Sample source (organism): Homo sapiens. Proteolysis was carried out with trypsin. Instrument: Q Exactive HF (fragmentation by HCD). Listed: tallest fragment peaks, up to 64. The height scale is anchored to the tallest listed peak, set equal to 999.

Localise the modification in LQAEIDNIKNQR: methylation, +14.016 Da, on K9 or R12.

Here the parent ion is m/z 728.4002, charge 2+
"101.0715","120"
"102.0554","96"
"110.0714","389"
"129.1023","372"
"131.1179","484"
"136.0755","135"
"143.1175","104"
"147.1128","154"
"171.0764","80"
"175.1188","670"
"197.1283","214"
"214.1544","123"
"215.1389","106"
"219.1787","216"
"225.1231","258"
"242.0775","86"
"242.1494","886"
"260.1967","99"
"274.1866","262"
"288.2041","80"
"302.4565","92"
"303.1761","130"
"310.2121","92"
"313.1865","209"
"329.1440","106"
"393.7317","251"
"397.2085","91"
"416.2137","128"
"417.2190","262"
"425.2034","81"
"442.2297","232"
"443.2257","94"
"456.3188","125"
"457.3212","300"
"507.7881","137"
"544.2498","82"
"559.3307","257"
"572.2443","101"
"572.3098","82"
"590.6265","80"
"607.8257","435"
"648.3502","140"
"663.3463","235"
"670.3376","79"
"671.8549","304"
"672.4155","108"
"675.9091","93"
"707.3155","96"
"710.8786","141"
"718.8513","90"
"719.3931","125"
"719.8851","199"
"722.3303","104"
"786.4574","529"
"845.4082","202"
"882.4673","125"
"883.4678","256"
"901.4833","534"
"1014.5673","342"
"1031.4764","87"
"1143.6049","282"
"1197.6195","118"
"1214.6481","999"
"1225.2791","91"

With the modification on K9 there is a fit to y1 at 175.1188, y2 at 303.1761 and y3 at 417.2190; with it on R12 there is not. Site: K9. Peptide: LQAEIDNIK[Methyl]NQR.

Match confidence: strong
Peak identities: 175.1188: y1, 303.1761: y2, 417.2190: y3, 559.3307: y4, 672.4155: y5, 786.4574: y6, 393.7317: y6^2, 901.4833: y7, 1014.5673: y8, 507.7881: y8^2, 1143.6049: y9, 572.3098: y9^2, 1214.6481: y10, 607.8257: y10^2, 671.8549: y11^2, 242.1494: b2, 313.1865: b3, 442.2297: b4, 670.3376: b6, 883.4678: y7-H2O, 1197.6195: y10-NH3, 663.3463: y11-NH3^2, 225.1231: b2-NH3, 425.2034: b4-NH3, 214.1544: a2, 719.3931: p-H2O^2, 719.8851: p-NH3^2, 329.1440: QAE internal, 101.0715: imm Q, 102.0554: imm E